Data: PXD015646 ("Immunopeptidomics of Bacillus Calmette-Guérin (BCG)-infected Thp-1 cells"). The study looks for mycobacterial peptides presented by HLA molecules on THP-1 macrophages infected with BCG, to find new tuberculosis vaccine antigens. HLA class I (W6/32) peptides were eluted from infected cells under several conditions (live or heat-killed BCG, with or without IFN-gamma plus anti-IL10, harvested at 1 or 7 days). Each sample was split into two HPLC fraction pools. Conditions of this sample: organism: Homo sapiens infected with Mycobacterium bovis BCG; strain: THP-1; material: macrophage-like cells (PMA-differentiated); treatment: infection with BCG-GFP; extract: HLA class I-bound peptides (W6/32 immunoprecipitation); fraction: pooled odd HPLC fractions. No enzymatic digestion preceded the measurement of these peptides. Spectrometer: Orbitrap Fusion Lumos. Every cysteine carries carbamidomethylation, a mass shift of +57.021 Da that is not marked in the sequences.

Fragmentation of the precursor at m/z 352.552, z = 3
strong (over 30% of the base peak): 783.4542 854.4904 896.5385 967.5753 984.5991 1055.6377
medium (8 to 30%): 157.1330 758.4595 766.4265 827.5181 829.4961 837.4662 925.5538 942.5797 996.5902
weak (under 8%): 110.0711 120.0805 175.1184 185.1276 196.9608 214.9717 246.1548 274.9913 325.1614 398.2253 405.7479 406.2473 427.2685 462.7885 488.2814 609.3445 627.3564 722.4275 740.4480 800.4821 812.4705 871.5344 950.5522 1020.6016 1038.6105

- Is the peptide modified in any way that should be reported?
  Nope.

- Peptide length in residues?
  A total of 9 residues.

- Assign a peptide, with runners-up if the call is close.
  ALARRLERA, 98%

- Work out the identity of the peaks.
  984.5991 y8
854.4904 y7-17
1055.6377 parent
967.5753 y8-17
783.4542 y6-17
157.1330 a2
488.2814 y4
627.3564 y5-17
185.1276 b2
246.1548 y2
800.4821 y6
405.7479 b7^2

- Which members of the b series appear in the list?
  b2 and b7.

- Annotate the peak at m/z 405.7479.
  The peak at m/z 405.7479 comes from b7^2, that is, the first 7 residues (ALARRLE), charge 2+.

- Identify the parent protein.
  Arginine/serine-rich coiled-coil protein 2 (RSRC2, Q7L4I2, Homo sapiens), residues 238 to 246.

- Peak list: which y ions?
  y2, y4, y6 and y8.